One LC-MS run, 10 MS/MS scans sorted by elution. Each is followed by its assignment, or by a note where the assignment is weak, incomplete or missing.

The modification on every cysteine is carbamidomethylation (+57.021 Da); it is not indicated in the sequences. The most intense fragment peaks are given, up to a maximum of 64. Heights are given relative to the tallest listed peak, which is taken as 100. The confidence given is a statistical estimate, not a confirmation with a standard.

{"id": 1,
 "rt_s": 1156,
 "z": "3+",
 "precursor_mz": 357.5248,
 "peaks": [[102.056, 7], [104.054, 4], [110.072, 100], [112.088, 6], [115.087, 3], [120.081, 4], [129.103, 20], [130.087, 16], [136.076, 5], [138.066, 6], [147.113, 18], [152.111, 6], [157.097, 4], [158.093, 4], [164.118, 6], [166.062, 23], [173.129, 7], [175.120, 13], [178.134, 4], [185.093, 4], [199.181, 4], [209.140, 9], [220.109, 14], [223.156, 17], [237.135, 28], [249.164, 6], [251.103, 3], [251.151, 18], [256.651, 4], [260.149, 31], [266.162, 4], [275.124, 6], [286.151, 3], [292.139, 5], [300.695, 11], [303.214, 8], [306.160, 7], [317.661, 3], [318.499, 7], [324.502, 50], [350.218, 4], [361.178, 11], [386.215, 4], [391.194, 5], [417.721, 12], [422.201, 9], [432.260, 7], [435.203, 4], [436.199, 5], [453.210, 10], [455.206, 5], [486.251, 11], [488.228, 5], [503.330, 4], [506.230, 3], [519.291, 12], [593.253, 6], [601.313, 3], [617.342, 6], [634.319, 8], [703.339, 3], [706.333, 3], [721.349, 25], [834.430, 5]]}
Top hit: VHLSDSERK
Probability: 99%
Runners-up: n/a
Explained intensity: 67%
Taxon: Homo sapiens
Assignments: 102.06 immonium E; 110.07 immonium H; 112.09 immonium R-NH3; 129.10 y1-H2O+; 130.09 y1-NH3+; 147.11 y1+; 152.11 y2++; 209.14 a2+; 223.16 int HL-CO; 237.14 b2+; 251.15 int HL; 260.15 y4++; 286.15 int ER; 303.21 y2+; 317.66 y5++; 324.50 y8+++; 350.22 b3+; 361.18 y6++; 417.72 y7++; 432.26 y3+; 453.21 int HLSD; 486.25 y8++; 519.29 y4+; 634.32 y5+; 703.34 y6-H2O+; 721.35 y6+; 834.43 y7+

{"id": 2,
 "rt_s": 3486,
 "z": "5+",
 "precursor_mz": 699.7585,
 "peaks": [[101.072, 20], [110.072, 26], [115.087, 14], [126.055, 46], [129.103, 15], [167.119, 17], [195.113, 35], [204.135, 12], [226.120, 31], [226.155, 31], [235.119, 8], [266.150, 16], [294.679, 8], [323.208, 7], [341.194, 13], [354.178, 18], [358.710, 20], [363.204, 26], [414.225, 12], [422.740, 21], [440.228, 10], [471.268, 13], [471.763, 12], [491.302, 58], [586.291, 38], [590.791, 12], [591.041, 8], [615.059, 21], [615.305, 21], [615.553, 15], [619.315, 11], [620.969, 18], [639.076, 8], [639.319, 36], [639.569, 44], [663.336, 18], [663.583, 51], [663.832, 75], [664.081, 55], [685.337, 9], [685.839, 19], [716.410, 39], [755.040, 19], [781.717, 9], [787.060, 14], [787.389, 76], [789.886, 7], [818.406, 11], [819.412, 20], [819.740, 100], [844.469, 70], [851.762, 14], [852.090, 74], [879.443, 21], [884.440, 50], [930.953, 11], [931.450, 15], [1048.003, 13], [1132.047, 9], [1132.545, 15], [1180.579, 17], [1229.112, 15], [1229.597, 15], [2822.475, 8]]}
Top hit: KPPPAPQQPPPPPAPHPQQHPQQ(deam)HPQNQAHGK
Probability: 40%
Runners-up: KPPPAPQQPPPPPAPHPQQHPQ(deam)QHPQNQAHGK (40%); KPPPAPQQPPPPPAPHPQQ(deam)HPQQHPQNQAHGK (10%); KPPPAPQQPPPPPAPHPQ(deam)QHPQQHPQNQAHGK (5%)
The site of the modification is ambiguous.
Taxon: Homo sapiens
Assignments for the first candidate: 101.07 immonium Q; 110.07 immonium H; 129.10 y1-H2O+; 167.12 int PP-CO; 195.11 int PP; 204.14 y2+; 226.12 int PQ; 226.16 b2+; 235.12 int PH; 266.15 int PPA; 294.68 b6++; 323.21 b3+; 341.19 y3+; 354.18 int PQQ; 358.71 b7++; 363.20 int PPPA; 414.23 b8-NH3++; 422.74 b8++; 440.23 y8++; 471.27 b9++; 491.30 b5+; 620.97 y16+++; 685.84 y12++; 716.41 b7+; 755.04 y20+++; 787.39 y21+++; 818.41 y14++; 819.74 y22+++; 844.47 b8+; 852.09 y23+++; 879.44 y8+; 884.44 y24+++; 930.95 y16++; 931.45 y16++ iso1; 1048.00 y18++; 1132.05 y20++; 1132.55 y20++ iso1; 1180.58 y21++; 1229.11 y22++

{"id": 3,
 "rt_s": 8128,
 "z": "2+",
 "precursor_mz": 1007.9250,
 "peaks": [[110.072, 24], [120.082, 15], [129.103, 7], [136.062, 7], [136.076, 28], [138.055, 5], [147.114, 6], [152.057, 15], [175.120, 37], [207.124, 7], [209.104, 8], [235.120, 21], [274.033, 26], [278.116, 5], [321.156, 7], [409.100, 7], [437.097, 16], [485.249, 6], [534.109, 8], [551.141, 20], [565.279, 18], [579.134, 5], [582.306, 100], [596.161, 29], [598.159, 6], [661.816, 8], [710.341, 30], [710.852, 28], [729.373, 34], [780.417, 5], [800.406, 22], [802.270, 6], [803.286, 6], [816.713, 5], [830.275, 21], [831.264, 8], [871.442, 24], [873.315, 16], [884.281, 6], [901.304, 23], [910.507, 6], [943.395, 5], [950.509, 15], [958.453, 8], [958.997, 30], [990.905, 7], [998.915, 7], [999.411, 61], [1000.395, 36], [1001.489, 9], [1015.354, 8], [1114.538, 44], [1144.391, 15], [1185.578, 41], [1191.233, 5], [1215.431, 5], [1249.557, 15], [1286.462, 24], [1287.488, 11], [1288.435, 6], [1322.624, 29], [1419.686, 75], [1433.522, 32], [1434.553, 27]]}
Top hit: (carb)-N(deam)YNCPHANEAAFPFYR
Probability: 60%
Runners-up: (carb)-NYN(deam)CPHANEAAFPFYR (40%)
The site of the modification is ambiguous.
Taxon: Homo sapiens
Assignments for the first candidate: 110.07 immonium H; 120.08 immonium F; 136.08 immonium Y; 175.12 y1+; 207.12 int PH-CO; 209.10 int HA; 235.12 int PH; 321.16 y2-NH3+; 485.25 y3+; 565.28 y4-NH3+; 582.31 y4+; 661.82 y11++; 710.34 y12++; 729.37 y5+; 800.41 y6+; 830.28 b6+; 871.44 y7+; 998.92 p-H2O++; 999.41 p-NH3++; 1015.35 b8+; 1114.54 y9+; 1144.39 b9+; 1185.58 y10+; 1215.43 b10+; 1286.46 b11+; 1322.62 y11+; 1419.69 y12+

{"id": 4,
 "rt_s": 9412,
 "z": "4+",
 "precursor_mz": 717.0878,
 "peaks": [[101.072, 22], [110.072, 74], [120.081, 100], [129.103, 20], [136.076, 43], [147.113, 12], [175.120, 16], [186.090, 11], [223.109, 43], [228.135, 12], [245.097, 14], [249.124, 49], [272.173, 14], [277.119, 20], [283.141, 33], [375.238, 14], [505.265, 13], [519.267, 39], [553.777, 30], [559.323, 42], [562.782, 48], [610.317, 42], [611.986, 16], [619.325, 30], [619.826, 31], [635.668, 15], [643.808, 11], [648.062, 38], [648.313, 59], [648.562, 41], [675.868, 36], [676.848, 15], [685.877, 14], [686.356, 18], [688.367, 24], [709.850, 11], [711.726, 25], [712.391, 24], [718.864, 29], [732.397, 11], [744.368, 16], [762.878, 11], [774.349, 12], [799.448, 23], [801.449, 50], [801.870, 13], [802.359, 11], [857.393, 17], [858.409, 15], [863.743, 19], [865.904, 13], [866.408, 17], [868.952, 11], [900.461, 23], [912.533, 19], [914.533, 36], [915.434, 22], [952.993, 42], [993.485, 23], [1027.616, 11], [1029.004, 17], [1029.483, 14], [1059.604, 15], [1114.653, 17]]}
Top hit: FEPGQSYAGVVQYSHSQ(deam)MQEHVSLR
Probability: 45%
Runners-up: FEPGQSYAGVVQYSHSQMQ(deam)EHVSLR (40%); none of these (15%)
The site of the modification is ambiguous.
Taxon: Homo sapiens
Assignments for the first candidate: 101.07 immonium Q; 110.07 immonium H; 120.08 immonium F; 136.08 immonium Y; 175.12 y1+; 228.14 int AGV; 249.12 a2+; 277.12 b2+; 283.14 int PGQ; 375.24 y3+; 648.06 y23++++; 648.31 y23++++ iso1; 648.56 y23++++ iso2; 801.87 y13++; 857.39 y14-NH3++; 863.74 y23+++; 865.90 y14++; 866.41 y14++ iso1; 915.43 y15++; 993.49 y17++; 1029.00 y18++

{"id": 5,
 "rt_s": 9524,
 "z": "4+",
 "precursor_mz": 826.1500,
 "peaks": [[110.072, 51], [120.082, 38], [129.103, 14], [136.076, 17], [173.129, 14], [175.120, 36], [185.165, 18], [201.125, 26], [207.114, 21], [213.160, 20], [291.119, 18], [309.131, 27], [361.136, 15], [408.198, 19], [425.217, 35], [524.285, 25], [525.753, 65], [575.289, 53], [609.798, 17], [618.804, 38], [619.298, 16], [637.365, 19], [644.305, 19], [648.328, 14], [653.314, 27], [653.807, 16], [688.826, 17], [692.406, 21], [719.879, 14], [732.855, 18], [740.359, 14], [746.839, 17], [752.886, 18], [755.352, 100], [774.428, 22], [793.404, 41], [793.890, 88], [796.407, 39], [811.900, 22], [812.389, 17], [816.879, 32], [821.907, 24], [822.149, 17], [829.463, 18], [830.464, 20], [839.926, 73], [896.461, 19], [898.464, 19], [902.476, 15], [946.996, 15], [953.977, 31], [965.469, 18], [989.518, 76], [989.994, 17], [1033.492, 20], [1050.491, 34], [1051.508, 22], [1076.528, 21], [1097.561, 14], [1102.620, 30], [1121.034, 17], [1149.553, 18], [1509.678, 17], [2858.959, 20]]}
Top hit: GNHVIRDEEVSSADISSSSEVISQHLVSYR selected as M+1
Probability: 90%
Runners-up: n/a
Explained intensity: 65%
Taxon: Homo sapiens
Assignments: 110.07 immonium H; 136.08 immonium Y; 173.13 int IS-CO; 175.12 y1+; 185.17 int VI-CO; 201.13 int IS; 213.16 int VI; 291.12 b3-H2O+; 309.13 b3+; 361.14 int SSAD; 408.20 b4+; 425.22 y3+; 524.29 y4+; 525.75 b9++; 575.29 b10++; 609.80 b11-H2O++; 618.80 b11++; 637.37 y5+; 653.31 b12-H2O++; 653.81 b12-NH3++; 688.83 b13-H2O++; 746.84 b14-NH3++; 752.89 y13++; 755.35 b14++; 774.43 y6+; 796.41 y14++; 811.90 b15++; 839.93 y15++; 896.46 y16++; 902.48 y7+; 953.98 y17++; 989.52 y8+; 1050.49 b9+; 1076.53 y20++; 1102.62 y9+; 1149.55 b10+; 1509.68 b14+

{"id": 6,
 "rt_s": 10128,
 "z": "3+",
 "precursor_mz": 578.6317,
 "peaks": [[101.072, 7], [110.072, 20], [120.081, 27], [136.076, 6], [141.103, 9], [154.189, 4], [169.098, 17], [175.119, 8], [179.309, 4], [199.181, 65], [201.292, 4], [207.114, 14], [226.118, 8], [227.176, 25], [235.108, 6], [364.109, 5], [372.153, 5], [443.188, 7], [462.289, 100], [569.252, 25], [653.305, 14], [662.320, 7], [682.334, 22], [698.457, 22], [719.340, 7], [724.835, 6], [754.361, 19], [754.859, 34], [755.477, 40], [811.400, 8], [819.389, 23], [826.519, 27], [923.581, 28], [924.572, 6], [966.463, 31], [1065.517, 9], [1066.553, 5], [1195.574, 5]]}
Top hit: LLAN(deam)QQVFHISCFR
Probability: 45%
Runners-up: LLANQ(deam)QVFHISCFR (30%); LLANQQ(deam)VFHISCFR (25%)
The site of the modification is ambiguous.
Taxon: Homo sapiens
Assignments for the first candidate: 101.07 immonium Q; 110.07 immonium H; 120.08 immonium F; 175.12 y1+; 199.18 a2+; 227.18 b2+; 372.15 int N(deam)QQ; 443.19 int AN(deam)QQ; 569.25 y4+; 682.33 y5+; 754.36 y12++; 754.86 y12++ iso1; 819.39 y6+; 966.46 y7+

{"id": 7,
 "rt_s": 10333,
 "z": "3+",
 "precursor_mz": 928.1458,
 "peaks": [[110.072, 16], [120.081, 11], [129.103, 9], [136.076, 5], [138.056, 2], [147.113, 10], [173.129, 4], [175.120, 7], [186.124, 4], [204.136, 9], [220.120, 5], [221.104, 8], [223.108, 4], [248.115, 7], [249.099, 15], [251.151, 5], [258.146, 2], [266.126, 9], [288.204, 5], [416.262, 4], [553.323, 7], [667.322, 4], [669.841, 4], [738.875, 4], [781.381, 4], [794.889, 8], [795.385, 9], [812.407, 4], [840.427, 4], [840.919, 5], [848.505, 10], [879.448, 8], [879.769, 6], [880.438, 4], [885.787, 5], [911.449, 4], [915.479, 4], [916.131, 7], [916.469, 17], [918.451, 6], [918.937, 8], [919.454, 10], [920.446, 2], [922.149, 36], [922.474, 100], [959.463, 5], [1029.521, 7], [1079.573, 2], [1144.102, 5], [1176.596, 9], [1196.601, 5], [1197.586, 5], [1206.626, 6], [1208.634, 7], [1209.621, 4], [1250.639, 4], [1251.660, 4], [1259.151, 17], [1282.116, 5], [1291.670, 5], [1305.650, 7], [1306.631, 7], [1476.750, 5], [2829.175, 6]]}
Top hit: QHTEEAIRQQEVEQLDFRDLLGK
Probability: 90%
Runners-up: n/a
Explained intensity: 53%
Taxon: Homo sapiens
Assignments: 110.07 immonium H; 120.08 immonium F; 129.10 y1-H2O+; 147.11 y1+; 186.12 y2-H2O+; 204.14 y2+; 248.12 b2-H2O+; 249.10 b2-NH3+; 266.13 b2+; 667.32 b11-NH3++; 781.38 b13-NH3++; 848.51 y7+; 922.15 p-H2O+++; 922.47 p-NH3+++; 959.46 b16-NH3++; 1079.57 y18++; 1144.10 y19++; 1208.63 y20++; 1250.64 y21-NH3++; 1259.15 y21++
Apparently also in the isolation window: SSGFGLEFNSFQHQLR (2+, m/z 927.45): 175.12 y1+; 288.20 y2+; 416.26 y3+; 553.32 y4+; 915.48 y7+; 1029.52 y8+; 1176.60 y9+

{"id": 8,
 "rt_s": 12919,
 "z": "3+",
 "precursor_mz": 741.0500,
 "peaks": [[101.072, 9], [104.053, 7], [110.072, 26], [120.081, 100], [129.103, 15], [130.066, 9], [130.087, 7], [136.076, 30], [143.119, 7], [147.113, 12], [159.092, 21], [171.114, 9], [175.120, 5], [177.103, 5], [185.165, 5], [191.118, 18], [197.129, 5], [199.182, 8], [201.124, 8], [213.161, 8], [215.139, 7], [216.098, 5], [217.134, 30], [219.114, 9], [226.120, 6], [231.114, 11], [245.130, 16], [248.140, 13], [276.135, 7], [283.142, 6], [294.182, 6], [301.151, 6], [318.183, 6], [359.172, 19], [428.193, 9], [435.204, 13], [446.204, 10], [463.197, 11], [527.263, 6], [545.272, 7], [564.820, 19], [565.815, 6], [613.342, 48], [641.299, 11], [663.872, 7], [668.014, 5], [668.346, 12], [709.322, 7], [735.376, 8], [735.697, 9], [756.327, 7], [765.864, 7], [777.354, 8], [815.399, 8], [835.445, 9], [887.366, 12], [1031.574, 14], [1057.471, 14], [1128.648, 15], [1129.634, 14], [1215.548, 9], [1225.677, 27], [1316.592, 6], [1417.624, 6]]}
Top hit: FAPFNSVMTPPPVHYLQFK selected as M+1
Probability: 90%
Runners-up: n/a
Explained intensity: 62%
Taxon: Homo sapiens
Assignments: 101.07 immonium Q; 104.05 immonium M; 110.07 immonium H; 120.08 immonium F; 129.10 y1-H2O+; 130.09 y1-NH3+; 136.08 immonium Y; 147.11 y1+; 191.12 a2+; 197.13 int PV; 217.13 int PF-CO; 219.11 b2+; 245.13 int PF; 248.14 int QF-CO; 276.14 int QF; 283.14 int NSV-H2O; 294.18 y2+; 301.15 int NSV; 359.17 int PFN; 446.20 int PFNS; 545.27 int PFNSV; 564.82 y9++; 613.34 y10++; 663.87 y11++; 668.01 y17+++; 668.35 y17+++ iso1; 835.45 y6+; 1031.57 y8+; 1225.68 y10+

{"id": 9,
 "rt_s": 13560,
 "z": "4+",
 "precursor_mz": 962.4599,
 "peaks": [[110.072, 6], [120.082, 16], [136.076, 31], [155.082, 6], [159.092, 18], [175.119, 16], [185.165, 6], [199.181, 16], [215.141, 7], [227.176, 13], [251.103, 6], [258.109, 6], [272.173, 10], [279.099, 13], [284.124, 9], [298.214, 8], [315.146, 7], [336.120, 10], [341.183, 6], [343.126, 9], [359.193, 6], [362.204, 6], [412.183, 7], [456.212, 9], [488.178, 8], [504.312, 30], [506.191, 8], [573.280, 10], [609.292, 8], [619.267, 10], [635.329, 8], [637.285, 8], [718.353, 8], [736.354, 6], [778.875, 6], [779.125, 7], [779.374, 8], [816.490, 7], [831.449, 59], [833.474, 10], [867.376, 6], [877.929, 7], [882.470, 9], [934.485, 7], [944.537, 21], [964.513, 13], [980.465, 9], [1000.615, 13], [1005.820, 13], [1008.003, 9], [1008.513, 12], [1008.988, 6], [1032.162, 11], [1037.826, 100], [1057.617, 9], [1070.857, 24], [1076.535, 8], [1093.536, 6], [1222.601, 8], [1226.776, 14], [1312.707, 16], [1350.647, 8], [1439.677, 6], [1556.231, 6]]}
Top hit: YDGSTIVPGEQGAEYQHFIQQCTDDVRLFAFVR
Probability: 90%
Runners-up: n/a
Explained intensity: 50%
Taxon: Homo sapiens
Assignments: 110.07 immonium H; 120.08 immonium F; 136.08 immonium Y; 155.08 int PG; 175.12 y1+; 215.14 int TI; 251.10 a2+; 258.11 int EQ; 279.10 b2+; 284.12 int PGE; 336.12 b3+; 359.19 int GSTI; 412.18 int PGEQ; 504.31 y8++; 506.19 b5-H2O+; 609.29 a6+; 619.27 b6-H2O+; 637.29 b6+; 718.35 b7-H2O+; 736.35 b7+; 877.93 y14++; 934.49 y15++; 1008.00 y16++; 1008.51 y16++ iso1; 1037.83 y26+++; 1070.86 y27+++; 1076.54 y17++; 1350.65 y22++; 1556.23 y26++

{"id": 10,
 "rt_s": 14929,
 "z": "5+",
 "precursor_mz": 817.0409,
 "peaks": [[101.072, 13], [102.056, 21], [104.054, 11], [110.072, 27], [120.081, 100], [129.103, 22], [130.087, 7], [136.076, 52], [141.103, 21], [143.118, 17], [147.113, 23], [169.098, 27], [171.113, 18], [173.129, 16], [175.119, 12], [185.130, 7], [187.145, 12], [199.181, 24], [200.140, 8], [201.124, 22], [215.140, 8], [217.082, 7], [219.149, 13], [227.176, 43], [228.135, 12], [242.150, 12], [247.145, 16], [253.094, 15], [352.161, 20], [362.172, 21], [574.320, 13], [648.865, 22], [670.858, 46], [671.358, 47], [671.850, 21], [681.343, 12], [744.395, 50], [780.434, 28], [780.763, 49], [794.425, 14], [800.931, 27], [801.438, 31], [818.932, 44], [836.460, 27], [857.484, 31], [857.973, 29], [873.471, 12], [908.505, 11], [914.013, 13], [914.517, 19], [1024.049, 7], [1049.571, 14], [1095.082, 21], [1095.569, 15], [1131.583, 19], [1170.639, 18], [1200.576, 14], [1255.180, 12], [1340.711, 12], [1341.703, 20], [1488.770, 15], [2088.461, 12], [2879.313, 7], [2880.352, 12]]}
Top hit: FVDVLGLEEESLGSVPAPACALLLLFPLTAQHENFRK
Probability: 90%
Runners-up: n/a
Explained intensity: 50%
Taxon: Homo sapiens
Assignments: 101.07 immonium Q; 102.06 immonium E; 110.07 immonium H; 120.08 immonium F; 129.10 y1-H2O+; 130.09 y1-NH3+; 147.11 y1+; 219.15 a2+; 247.15 b2+; 362.17 b3+; 574.32 b5+; 670.86 y11++; 671.36 y11++ iso1; 744.40 y12++; 780.43 y20+++; 780.76 y20+++ iso1; 800.93 y13++; 801.44 y13++ iso1; 836.46 y22+++; 857.48 y14++; 873.47 b8+; 914.01 y15++; 914.52 y15++ iso1; 1200.58 b11-H2O+; 1340.71 y11+

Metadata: The material is from Homo sapiens. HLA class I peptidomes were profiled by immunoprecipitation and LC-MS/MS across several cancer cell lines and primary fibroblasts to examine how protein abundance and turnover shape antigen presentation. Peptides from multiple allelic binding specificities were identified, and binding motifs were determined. The sample: material: cells; extract: HLA class I bound peptides (immunoprecipitation); fraction: SCX fraction 3. The technique used to fragment the peptides was HCD.